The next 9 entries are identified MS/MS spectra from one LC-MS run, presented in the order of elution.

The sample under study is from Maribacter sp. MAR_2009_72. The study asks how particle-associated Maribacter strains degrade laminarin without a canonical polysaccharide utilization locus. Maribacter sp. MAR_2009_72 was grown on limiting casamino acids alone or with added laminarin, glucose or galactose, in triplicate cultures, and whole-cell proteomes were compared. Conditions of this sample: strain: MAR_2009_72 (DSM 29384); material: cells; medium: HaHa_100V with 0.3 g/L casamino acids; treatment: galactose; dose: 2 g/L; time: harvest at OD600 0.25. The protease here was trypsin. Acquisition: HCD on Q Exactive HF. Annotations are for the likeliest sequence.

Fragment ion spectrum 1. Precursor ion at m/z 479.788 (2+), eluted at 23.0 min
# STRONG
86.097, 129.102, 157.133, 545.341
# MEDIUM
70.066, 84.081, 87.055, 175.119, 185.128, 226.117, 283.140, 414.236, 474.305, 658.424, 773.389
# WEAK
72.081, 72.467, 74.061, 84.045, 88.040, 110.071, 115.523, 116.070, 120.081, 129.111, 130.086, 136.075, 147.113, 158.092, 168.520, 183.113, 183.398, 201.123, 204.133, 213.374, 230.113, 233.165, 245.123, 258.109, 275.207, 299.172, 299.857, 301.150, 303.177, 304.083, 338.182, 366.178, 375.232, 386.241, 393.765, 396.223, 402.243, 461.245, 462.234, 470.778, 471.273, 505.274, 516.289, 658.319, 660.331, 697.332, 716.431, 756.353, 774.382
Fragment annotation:
y1 +R: 175.119
y3 +IS: 375.232
y4 +V: 474.305
y5 +A: 545.341
y6 +I: 658.424
y7(2+) +K: 393.765
b3 +GDK: 301.150
b4 +I: 414.236
y1-17: 158.092
y2-17: 245.123
b3-18: 283.140
b4-18: 396.223
a4: 386.241
precursor-18(2+): 470.778
precursor-17(2+): 471.273
imm(V): 72.081
imm(K-17): 84.081
imm(L/I): 86.097
imm(D): 88.040
What it could be:
* GDKIAVISR (confidence 99%)
Modified residues: none
Elemental formula: C41H75N13O13
Share of listed intensity explained: 44%
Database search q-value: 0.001
Precursor neutral mass: 957.561 Da
Residues whose order the peaks leave open: G1-D2, I7-S8

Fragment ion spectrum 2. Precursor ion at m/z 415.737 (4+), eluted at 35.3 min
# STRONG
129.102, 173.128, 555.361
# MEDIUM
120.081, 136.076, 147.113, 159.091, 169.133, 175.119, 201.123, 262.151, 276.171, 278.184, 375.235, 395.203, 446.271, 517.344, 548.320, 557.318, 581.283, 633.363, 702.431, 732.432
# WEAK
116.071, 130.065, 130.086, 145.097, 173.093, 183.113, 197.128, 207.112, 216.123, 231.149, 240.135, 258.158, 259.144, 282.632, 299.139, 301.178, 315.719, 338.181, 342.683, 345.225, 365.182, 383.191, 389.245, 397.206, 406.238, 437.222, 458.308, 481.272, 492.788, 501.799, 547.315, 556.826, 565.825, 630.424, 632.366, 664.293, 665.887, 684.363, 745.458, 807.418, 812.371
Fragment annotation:
y1 +K: 147.113
y4 +TIR: 517.344
y5 +L: 630.424
y5(2+): 315.719
y6 +D: 745.458
y8(2+) +EK: 501.799
y9(2+) +Q: 565.825
y11(2+) +SL: 665.887
b2 +SL: 201.123
y1-18: 129.102
y1-17: 130.086
y9-18(2+): 556.826
y9-17(2+): 557.318
b2-18: 183.113
a2: 173.128
What it could be:
* SLESLQEKDLTIRK (confidence 99%)
Modified residues: none
Elemental formula: C71H126N20O25
Share of listed intensity explained: 32%
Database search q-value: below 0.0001
Precursor neutral mass: 1658.919 Da
Residues whose order the peaks leave open: S1-L2, S4-L5, E7-K8, T11-R13

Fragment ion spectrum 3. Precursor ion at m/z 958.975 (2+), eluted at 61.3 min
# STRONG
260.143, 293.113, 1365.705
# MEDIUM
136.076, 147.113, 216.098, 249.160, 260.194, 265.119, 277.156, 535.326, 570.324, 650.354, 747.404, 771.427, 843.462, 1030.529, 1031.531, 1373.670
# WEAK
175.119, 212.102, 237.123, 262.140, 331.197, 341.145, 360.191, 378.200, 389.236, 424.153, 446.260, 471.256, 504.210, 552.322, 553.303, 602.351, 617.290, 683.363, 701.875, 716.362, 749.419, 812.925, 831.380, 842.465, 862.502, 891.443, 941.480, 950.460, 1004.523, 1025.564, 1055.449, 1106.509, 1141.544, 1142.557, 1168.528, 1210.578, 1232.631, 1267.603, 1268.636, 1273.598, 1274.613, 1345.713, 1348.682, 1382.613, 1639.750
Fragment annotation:
y1 +K: 147.113
y2 +I: 260.194
y4 +FQ: 535.326
y5 +D: 650.354
y6 +V: 749.419
y7 +L: 862.502
y8 +Y: 1025.564
y11 +PNE: 1365.705
y11(2+): 683.363
y12(2+) +K: 747.404
y13(2+) +M: 812.925
b2 +YE: 293.113
b3 +M: 424.153
b8: 1055.449
b9 +L: 1168.528
b10 +V: 1267.603
y11-17: 1348.682
b13-18: 1639.750
a2: 265.119
precursor-17(2+): 950.460
internal PN: 212.102
internal MK: 260.143
internal PNE: 341.145
internal PNEY: 504.210
internal PNEYL: 617.290
internal PNEYLV: 716.362
imm(Y): 136.076
What it could be:
* YEMKPNEYLVDFQIK (confidence 99%)
Modified residues: none
Elemental formula: C89H133N19O26S
Share of listed intensity explained: 58%
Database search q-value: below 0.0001
Precursor neutral mass: 1915.935 Da
Residues whose order the peaks leave open: Y1-E2, P5-E7, F12-Q13
Probable co-eluting peptide: YITYTDQGMAPLDAIDK (2+, m/z 957.96): y2 262.140, b2 277.156, b3 378.200, y4 446.260, y7 771.427, y8 842.465, y10 1030.529

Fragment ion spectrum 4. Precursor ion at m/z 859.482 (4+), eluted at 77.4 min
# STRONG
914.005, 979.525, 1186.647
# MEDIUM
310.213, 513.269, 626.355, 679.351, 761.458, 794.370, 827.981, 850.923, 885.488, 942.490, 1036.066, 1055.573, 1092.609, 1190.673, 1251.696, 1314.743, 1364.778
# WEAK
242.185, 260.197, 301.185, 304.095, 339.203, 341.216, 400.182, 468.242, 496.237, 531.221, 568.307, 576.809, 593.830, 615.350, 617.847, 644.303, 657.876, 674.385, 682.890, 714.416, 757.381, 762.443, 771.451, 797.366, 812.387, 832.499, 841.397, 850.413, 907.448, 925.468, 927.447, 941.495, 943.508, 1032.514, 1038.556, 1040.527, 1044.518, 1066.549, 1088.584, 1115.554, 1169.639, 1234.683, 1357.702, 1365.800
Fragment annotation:
y2 +LK: 260.197
y6: 761.458
y7 +A: 832.499
y10 +PQE: 1186.647
y10(2+): 593.830
y11 +K: 1314.743
y11(2+): 657.876
y12(2+) +L: 714.416
y14(2+) +LN: 827.981
y15(2+) +D: 885.488
y16(2+) +G: 914.005
y17(2+) +M: 979.525
y18(2+) +L: 1036.066
y19(2+) +I: 1092.609
y21(2+) +PV: 1190.673
b2 +IK: 242.185
b8: 942.490
b9 +L: 1055.573
b11 +PV: 1251.696
b11(2+): 626.355
b12 +I: 1364.778
b12(2+): 682.890
b8-17: 925.468
b9-17: 1038.556
b10-17(2+): 568.307
b12-17(2+): 674.385
internal MGD: 304.095
internal LPV: 310.213
internal PIQ: 339.203
internal LNL: 341.216
internal GDLN: 400.182
internal PIQYL: 615.350
What it could be:
* IKELNTENLPVILMGDLNLKPQEAPIQYLK (confidence 99%)
Modified residues: none
Elemental formula: C156H260N38O46S
Share of listed intensity explained: 71%
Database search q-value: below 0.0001
Precursor neutral mass: 3433.899 Da
Residues whose order the peaks leave open: I1-K2, E3-N8, P10-V11, L17-N18, P21-E23, P25-Y28, L29-K30

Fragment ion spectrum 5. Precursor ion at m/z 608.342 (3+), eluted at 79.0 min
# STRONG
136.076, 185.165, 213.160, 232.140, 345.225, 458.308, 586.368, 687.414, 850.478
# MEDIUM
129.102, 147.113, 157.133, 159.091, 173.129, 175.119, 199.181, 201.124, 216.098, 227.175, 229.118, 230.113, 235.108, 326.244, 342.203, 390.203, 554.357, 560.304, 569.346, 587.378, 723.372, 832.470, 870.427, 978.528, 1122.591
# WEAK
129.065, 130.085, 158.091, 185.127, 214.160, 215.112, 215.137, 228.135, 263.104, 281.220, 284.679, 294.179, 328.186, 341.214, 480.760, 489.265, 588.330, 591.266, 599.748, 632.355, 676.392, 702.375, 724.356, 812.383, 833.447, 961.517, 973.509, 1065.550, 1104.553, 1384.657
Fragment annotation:
y1 +R: 175.119
y2 +G: 232.140
y3 +I: 345.225
y4 +L: 458.308
y5 +Q: 586.368
y6 +T: 687.414
y7 +Y: 850.478
y8 +Q: 978.528
y10 +GS: 1122.591
b2 +VL: 213.160
b3 +I: 326.244
b5 +LD: 554.357
y1-17: 158.091
y2-17: 215.112
y5-17: 569.346
y7-18: 832.470
y7-17: 833.447
y8-17: 961.517
a2: 185.165
internal LI-28: 199.181
internal LD-28: 201.124
internal SQ: 216.098
internal LI: 227.175
internal LD: 229.118
internal TQ: 230.113
internal DF-28: 235.108
internal DF: 263.104
internal ILD: 342.203
imm(Y): 136.076
What it could be:
* VLILDFGSQYTQLIGR (confidence 99%)
Modified residues: none
Elemental formula: C84H135N21O24
Share of listed intensity explained: 75%
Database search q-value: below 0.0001
Precursor neutral mass: 1822.004 Da
Residues whose order the peaks leave open: V1-L2, L4-D5, G7-S8

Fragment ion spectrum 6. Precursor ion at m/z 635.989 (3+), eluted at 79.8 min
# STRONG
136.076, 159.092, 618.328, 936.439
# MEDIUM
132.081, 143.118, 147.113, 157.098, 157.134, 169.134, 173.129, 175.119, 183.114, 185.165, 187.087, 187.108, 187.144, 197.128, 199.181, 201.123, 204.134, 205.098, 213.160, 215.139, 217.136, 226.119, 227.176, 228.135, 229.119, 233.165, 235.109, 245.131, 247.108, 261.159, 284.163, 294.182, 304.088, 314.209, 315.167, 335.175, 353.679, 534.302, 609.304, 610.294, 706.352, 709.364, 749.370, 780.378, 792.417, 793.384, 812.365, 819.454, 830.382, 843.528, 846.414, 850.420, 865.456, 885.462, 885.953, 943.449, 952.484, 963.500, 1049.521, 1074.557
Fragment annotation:
y1 +K: 147.113
y2 +G: 204.134
y3 +M: 335.175
y6 +PSV: 618.328
y7 +M: 749.370
y8 +T: 850.420
y9 +I: 963.500
b9: 943.449
y2-17: 187.108
b8-18: 812.365
internal PSV: 284.163
imm(W): 159.092
What it could be:
* GGWTDVDVIITMPSVMGK (confidence 90%)
Modified residues: none
Elemental formula: C84H136N20O26S2
Share of listed intensity explained: 26%
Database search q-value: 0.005
Precursor neutral mass: 1904.945 Da
Residues whose order the peaks leave open: G1-I9, P13-V15

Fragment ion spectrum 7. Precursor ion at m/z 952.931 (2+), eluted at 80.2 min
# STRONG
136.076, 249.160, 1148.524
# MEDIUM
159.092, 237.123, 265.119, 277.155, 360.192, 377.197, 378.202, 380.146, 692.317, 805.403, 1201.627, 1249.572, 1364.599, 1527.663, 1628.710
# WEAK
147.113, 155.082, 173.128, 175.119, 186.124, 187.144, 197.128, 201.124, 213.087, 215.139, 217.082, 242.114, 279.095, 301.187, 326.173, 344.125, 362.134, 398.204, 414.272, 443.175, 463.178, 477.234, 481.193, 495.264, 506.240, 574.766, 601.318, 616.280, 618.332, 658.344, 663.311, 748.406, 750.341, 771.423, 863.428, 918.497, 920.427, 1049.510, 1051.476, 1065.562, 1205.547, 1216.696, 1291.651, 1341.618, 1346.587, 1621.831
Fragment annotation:
y1 +R: 175.119
y3 +AM: 377.197
y4 +E: 506.240
y5 +W: 692.317
y6 +L: 805.403
y7 +D: 920.427
y8 +M: 1051.476
y9 +P: 1148.524
y9(2+): 574.766
y10 +T: 1249.572
y11 +D: 1364.599
y12 +Y: 1527.663
y13 +T: 1628.710
b2 +YL: 277.155
b3 +T: 378.202
y10-18(2+): 616.280
y11-18: 1346.587
b3-18: 360.192
a2: 249.160
internal LT-28: 187.144
internal LT-18: 197.128
internal LT: 215.139
internal DT: 217.082
internal TY-28: 237.123
internal TY: 265.119
internal TYD-18: 362.134
internal TYD: 380.146
internal TYDT: 481.193
imm(Y): 136.076
imm(W): 159.092
What it could be:
* YLTYDTPMDLWEAMR (confidence 99%)
Modified residues: none
Elemental formula: C86H125N19O26S2
Share of listed intensity explained: 76%
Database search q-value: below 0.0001
Precursor neutral mass: 1903.847 Da
Residues whose order the peaks leave open: Y1-L2, A13-M14

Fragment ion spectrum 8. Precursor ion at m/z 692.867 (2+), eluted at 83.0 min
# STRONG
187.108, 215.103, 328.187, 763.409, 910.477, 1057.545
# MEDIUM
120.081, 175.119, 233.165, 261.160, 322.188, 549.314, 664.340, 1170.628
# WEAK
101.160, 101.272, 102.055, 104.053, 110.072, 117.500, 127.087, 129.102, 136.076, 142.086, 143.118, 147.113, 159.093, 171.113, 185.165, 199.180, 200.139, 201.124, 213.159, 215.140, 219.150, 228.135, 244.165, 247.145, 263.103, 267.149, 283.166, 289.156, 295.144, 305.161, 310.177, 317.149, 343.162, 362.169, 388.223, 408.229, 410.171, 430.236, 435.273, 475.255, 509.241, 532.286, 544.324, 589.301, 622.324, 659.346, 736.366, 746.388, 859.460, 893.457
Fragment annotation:
y1 +R: 175.119
y2 +F: 322.188
y3 +I: 435.273
y4 +N: 549.314
y5 +D: 664.340
y6 +V: 763.409
y7 +F: 910.477
y8 +F: 1057.545
y9 +L: 1170.628
b2 +DV: 215.103
b3 +L: 328.187
b4 +F: 475.255
b5 +F: 622.324
y2-17: 305.161
y4-17: 532.286
y6-17: 746.388
y7-17: 893.457
b3-18: 310.177
a2: 187.108
internal VL-28: 185.165
internal NI-28: 200.139
internal VL: 213.159
internal FV-28: 219.150
internal NI: 228.135
internal LF-28: 233.165
internal FV: 247.145
internal LF: 261.160
internal FF-28: 267.149
internal FF: 295.144
internal DNI: 343.162
internal FVD: 362.169
internal LFF: 408.229
internal FFVD: 509.241
imm(F): 120.081
What it could be:
* DVLFFVDNIFR (confidence 99%)
Modified residues: none
Elemental formula: C67H97N15O17
Share of listed intensity explained: 88%
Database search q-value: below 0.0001
Precursor neutral mass: 1383.719 Da
Residues whose order the peaks leave open: D1-V2

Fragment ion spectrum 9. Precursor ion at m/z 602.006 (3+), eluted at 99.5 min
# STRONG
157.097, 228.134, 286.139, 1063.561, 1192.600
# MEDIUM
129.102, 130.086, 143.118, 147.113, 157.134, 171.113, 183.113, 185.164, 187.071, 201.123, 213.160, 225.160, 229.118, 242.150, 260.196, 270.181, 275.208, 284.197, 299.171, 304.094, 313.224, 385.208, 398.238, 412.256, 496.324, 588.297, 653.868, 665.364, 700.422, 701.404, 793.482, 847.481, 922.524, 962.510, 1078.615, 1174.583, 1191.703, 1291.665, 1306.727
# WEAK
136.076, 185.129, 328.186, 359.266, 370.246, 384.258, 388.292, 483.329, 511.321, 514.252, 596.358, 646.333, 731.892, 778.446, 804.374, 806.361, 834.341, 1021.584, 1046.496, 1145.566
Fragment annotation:
y1 +K: 147.113
y2 +K: 275.208
y3 +I: 388.292
y6 +YEI: 793.482
y7 +E: 922.524
y8 +V: 1021.584
y9 +G: 1078.615
y10 +L: 1191.703
y10(2+): 596.358
y11 +D: 1306.727
y11(2+): 653.868
b2 +VG: 157.097
b3 +E: 286.139
b4 +V: 385.208
y1-17: 130.086
y12-18(2+): 701.404
a2: 129.102
internal LGV: 270.181
internal VID: 328.186
imm(Y): 136.076
What it could be:
* VGEVIDLGVEYEIIKK (confidence 99%)
Modified residues: none
Elemental formula: C83H138N18O26
Share of listed intensity explained: 35%
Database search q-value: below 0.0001
Precursor neutral mass: 1802.996 Da
Residues whose order the peaks leave open: V1-G2, Y11-I13